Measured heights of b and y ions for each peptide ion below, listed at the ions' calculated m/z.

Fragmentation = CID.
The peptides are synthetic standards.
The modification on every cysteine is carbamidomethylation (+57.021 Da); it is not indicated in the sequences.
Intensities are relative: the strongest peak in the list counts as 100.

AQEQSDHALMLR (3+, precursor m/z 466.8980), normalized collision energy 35
175.119	1	y1
200.103	9	b2
210.125	1	y3²⁺
288.203	1	y2
302.186	1	y5²⁺
329.146	2	b3
370.715	3	y6²⁺
419.243	3	y3
428.229	2	y7²⁺
434.183	1	b8²⁺
457.204	4	b4
471.745	1	y8²⁺
490.725	1	b9²⁺
532.328	3	y4
535.774	10	y9²⁺
544.236	1	b5
556.245	1	b10²⁺
600.296	100	y10²⁺
603.365	2	y5
612.788	1	b11²⁺
659.263	1	b6
664.325	1	y11²⁺
740.424	1	y6
855.451	1	y7
867.359	1	b8
942.483	1	y8
980.443	1	b9
1111.484	1	b10

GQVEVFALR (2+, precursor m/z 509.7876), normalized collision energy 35
175.119	9	y1
186.087	44	b2
253.658	1	y4²⁺
285.156	31	b3
288.203	14	y2
303.192	1	y5²⁺
359.240	23	y3
414.198	16	b4
417.248	15	y7²⁺
481.277	2	y8²⁺
506.309	8	y4
513.267	1	b5
605.377	36	y5
660.335	16	b6
731.372	12	b7
734.420	95	y6
833.488	100	y7
844.456	15	b8

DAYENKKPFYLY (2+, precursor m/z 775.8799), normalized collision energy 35
295.165	11	y2
350.135	24	b3
361.161	1	b6²⁺
425.209	2	b7²⁺
458.229	7	y3
479.177	14	b4
536.795	11	y8²⁺
547.269	2	b9²⁺
593.220	20	b5
601.316	11	y9²⁺
628.801	17	b10²⁺
682.848	55	y10²⁺
685.343	52	b11²⁺
702.350	54	y5
718.366	100	y11²⁺
721.315	11	b6
830.445	52	y6
849.410	49	b7
946.463	3	b8
958.540	24	y7
1072.583	41	y8
1093.531	17	b9
1201.625	18	y9
1256.595	18	b10
1364.688	2	y10
1369.679	3	b11

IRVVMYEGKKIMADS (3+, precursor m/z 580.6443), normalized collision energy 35
185.134	3	b3²⁺
221.077	10	y2
270.192	5	b2
292.114	2	y3
300.189	4	b5²⁺
369.261	6	b3
381.720	8	b6²⁺
396.718	5	y7²⁺
423.154	10	y4
425.229	62	y8²⁺
446.241	9	b7²⁺
468.329	34	b4
489.750	9	y9²⁺
536.238	23	y5
538.800	15	b9²⁺
571.282	38	y10²⁺
599.370	69	b5
602.847	13	b10²⁺
636.802	5	y11²⁺
659.389	37	b11²⁺
664.333	17	y6
686.336	17	y12²⁺
724.909	68	b12²⁺
735.870	8	y13²⁺
760.428	100	b13²⁺
762.433	51	b6
792.428	14	y7
817.941	76	b14²⁺
849.450	24	y8
891.476	63	b7
948.497	10	b8
978.492	7	y9
1076.592	7	b9
1141.556	1	y10
1204.687	1	b10
1272.596	1	y11

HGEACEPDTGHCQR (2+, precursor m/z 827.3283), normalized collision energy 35
303.178	1	y2
324.130	6	b3
395.167	6	b4
463.208	5	y3
485.712	2	y8²⁺
499.188	1	b9²⁺
555.198	9	b5
596.228	1	b11²⁺
600.267	5	y4
657.289	10	y5
665.767	6	y11²⁺
676.243	1	b12²⁺
684.241	41	b6
730.288	8	y12²⁺
740.272	2	b13²⁺
758.336	100	y6
758.799	100	y13²⁺
873.363	2	y7
896.320	47	b8
970.416	80	y8
997.368	4	b9
1054.389	3	b10
1099.458	15	y9
1191.448	6	b11
1259.489	13	y10
1330.526	17	y11
1351.479	2	b12
1459.569	7	y12
1479.538	3	b13
1516.590	4	y13

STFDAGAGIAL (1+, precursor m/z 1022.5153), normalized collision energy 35
373.245	1	y4
444.282	2	y5
451.182	1	b4
501.303	5	y6
522.219	1	b5
572.340	5	y7
579.241	2	b6
650.278	11	b7
687.367	3	y8
707.299	13	b8
820.384	100	b9
834.436	3	y9
891.421	59	b10
935.483	1	y10

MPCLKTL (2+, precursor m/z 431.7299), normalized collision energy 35
132.102	2	y1
229.101	5	b2
233.150	10	y2
315.659	1	b5²⁺
317.683	20	y5²⁺
361.245	5	y3
366.183	100	b6²⁺
366.210	100	y6²⁺
389.131	5	b3
474.329	6	y4
502.215	6	b4
630.310	21	b5
634.359	24	y5
731.358	58	b6
731.412	58	y6

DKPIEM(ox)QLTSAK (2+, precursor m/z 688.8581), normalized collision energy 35
218.150	1	y2
244.129	4	b2
305.182	4	y3
324.190	1	y6²⁺
341.182	1	b3
397.707	1	y7²⁺
406.230	5	y4
429.705	1	b7²⁺
454.266	1	b4
462.229	1	y8²⁺
486.247	1	b8²⁺
518.771	1	y9²⁺
519.314	3	y5
536.771	1	b9²⁺
567.297	100	y10²⁺
580.287	1	b10²⁺
583.309	4	b5
615.805	1	b11²⁺
631.345	33	y11²⁺
647.372	5	y6
730.344	3	b6
794.408	10	y7
858.403	1	b7
923.450	16	y8
971.487	3	b8
1036.534	5	y9
1072.534	3	b9
1133.587	65	y10
1159.566	1	b10
1230.604	3	b11

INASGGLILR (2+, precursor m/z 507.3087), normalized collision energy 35
175.119	5	y1
228.134	38	b2
286.200	1	y5²⁺
288.203	13	y2
299.171	18	b3
358.227	2	y7²⁺
386.203	15	b4
401.287	21	y3
443.225	4	b5
450.767	18	y9²⁺
500.246	2	b6
514.371	7	y4
571.393	21	y5
613.330	6	b7
628.414	68	y6
715.446	55	y7
726.414	5	b8
786.483	100	y8
839.499	8	b9
900.526	15	y9

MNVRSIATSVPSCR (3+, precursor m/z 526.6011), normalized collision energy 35
175.119	1	y1
246.091	1	b2
251.134	1	b4²⁺
260.121	16	y4²⁺
309.655	2	y5²⁺
335.150	1	y2
345.159	1	b3
351.192	1	b6²⁺
353.171	1	y6²⁺
403.695	3	y7²⁺
422.182	5	y3
437.234	4	b8²⁺
439.213	1	y8²⁺
480.750	12	b9²⁺
501.260	3	b4
519.234	100	y4
530.284	1	b10²⁺
539.271	1	y10²⁺
578.811	2	b11²⁺
588.292	3	b5
617.322	1	y11²⁺
618.303	4	y5
701.376	3	b6
702.342	1	b13²⁺
705.335	3	y6
723.878	1	y13²⁺
772.413	1	b7
806.383	1	y7
873.461	1	b8
877.420	1	y8
960.493	2	b9
1059.562	4	b10